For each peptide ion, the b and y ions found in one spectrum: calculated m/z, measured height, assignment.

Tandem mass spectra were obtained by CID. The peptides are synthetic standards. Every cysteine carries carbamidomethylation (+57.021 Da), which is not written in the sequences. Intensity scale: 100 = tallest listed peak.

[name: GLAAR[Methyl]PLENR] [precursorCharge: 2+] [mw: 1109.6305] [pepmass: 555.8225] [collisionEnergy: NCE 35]
[171.113,4] "b2"
[175.119,6] "y1"
[242.150,7] "b3"
[289.162,65] "y2"
[313.187,6] "b4"
[399.733,4] "y6 2+"
[418.204,2] "y3"
[435.251,2] "y7 2+"
[468.767,2] "b9 2+"
[470.770,3] "y8 2+"
[483.304,13] "b5"
[527.312,18] "y9 2+"
[531.289,7] "y4"
[628.341,42] "y5"
[693.441,5] "b7"
[822.483,100] "b8"
[936.526,18] "b9"
$$$$

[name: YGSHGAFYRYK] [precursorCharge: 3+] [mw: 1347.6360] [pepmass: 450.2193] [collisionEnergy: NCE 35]
[147.113,1] "y1"
[221.092,5] "b2"
[308.124,2] "b3"
[310.176,1] "y2"
[315.174,2] "y4 2+"
[388.708,5] "y5 2+"
[424.227,2] "y6 2+"
[466.277,3] "y3"
[520.241,3] "b9 2+"
[521.267,15] "y8 2+"
[564.783,22] "y9 2+"
[573.242,1] "b6"
[593.294,100] "y10 2+"
[601.773,12] "b10 2+"
[629.341,8] "y4"
[720.310,1] "b7"
[776.409,5] "y5"
[904.468,3] "y7"
$$$$

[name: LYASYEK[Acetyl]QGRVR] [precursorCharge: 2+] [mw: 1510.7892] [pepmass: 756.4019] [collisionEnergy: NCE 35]
[274.187,14] "y2"
[277.155,44] "b2"
[348.192,11] "b3"
[393.241,33] "y6 2+"
[430.288,2] "y3"
[435.224,11] "b4"
[449.221,2] "b7 2+"
[457.762,11] "y7 2+"
[487.310,48] "y4"
[513.251,17] "b8 2+"
[539.294,100] "y8 2+"
[582.810,43] "y9 2+"
[598.287,54] "b5"
[615.369,30] "y5"
[618.328,33] "y10 2+"
[619.812,10] "b10 2+"
[669.346,17] "b11 2+"
[699.860,45] "y11 2+"
[785.474,28] "y6"
[897.435,58] "b7"
[914.517,8] "y7"
[1025.494,4] "b8"
[1077.580,6] "y8"
[1082.515,2] "b9"
[1164.612,2] "y9"
[1235.649,16] "y10"
[1238.616,36] "b10"
[1337.685,65] "b11"
$$$$

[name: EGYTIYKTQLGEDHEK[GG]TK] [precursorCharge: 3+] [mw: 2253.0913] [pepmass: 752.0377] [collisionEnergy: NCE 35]
[245.653,1] "y3 2+"
[248.160,2] "y2"
[350.135,4] "b3"
[378.704,20] "y5 2+"
[436.217,9] "y6 2+"
[451.182,3] "b4"
[490.298,12] "y3"
[500.738,8] "y7 2+"
[529.249,18] "y8 2+"
[542.769,1] "b9 2+"
[564.266,6] "b5"
[585.791,9] "y9 2+"
[599.311,2] "b10 2+"
[619.341,15] "y4"
[627.822,3] "b11 2+"
[649.820,6] "y10 2+"
[692.343,5] "b12 2+"
[700.344,35] "y11 2+"
[727.330,19] "b6"
[756.400,9] "y5"
[764.392,16] "y12 2+"
[818.386,8] "b14 2+"
[845.923,100] "y13 2+"
[855.425,3] "b7"
[871.427,10] "y6"
[882.907,9] "b15 2+"
[902.465,23] "y14 2+"
[952.989,60] "y15 2+"
[956.472,2] "b8"
[1000.469,4] "y7"
[1003.976,6] "b16 2+"
[1034.521,12] "y16 2+"
[1054.500,13] "b17 2+"
[1057.491,20] "y8"
[1063.032,6] "y17 2+"
[1084.531,3] "b9"
[1170.575,6] "y9"
[1197.615,1] "b10"
[1298.634,2] "y10"
[1383.679,1] "b12"
[1399.681,2] "y11"
[1498.706,3] "b13"
$$$$